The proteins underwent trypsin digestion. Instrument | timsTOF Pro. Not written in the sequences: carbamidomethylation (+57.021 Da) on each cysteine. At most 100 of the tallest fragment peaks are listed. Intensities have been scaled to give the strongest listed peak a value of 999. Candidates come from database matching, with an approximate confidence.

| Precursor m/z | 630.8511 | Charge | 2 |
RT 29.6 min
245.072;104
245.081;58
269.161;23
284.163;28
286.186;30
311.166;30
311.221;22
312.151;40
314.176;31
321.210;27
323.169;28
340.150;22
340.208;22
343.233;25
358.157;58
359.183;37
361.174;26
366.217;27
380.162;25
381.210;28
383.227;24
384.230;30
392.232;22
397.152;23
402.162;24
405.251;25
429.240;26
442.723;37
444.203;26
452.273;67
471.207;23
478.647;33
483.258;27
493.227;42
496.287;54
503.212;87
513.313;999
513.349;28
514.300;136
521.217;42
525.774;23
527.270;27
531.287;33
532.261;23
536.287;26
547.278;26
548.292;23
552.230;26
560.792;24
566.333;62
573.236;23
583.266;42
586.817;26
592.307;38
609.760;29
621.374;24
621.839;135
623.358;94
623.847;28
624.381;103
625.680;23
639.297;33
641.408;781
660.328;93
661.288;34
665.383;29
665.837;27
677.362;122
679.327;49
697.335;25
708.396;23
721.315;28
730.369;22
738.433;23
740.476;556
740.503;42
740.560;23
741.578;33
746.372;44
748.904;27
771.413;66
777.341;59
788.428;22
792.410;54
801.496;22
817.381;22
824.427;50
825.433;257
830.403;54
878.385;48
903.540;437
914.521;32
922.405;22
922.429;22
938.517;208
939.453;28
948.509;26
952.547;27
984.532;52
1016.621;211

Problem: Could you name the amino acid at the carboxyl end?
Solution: Arginine, R.

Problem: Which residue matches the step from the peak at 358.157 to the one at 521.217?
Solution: The two peaks differ by 163.060; this matches tyrosine (Y), residue mass 163.063.

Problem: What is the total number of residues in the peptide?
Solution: Residues: 10.

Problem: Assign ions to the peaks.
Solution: y4 at 513.313 | y5 +K at 641.408 | y5++ at 321.210 | y6 +V at 740.476 | y7 +Y at 903.540 | y7++ at 452.273 | y8 +L at 1016.621 | y9++ +D at 566.333 | b3 +EDL at 358.157 | b4 +Y at 521.217 | y4-NH3 at 496.287 | y5-NH3 at 624.381 | b3-H2O at 340.150 | b4-H2O at 503.212 | b6-H2O at 730.369 | a4 at 493.227 | precursor-H2O++ at 621.839

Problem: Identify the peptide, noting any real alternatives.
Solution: EDLYVKPIQR [99%]

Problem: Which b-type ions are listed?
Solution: b3 and b4.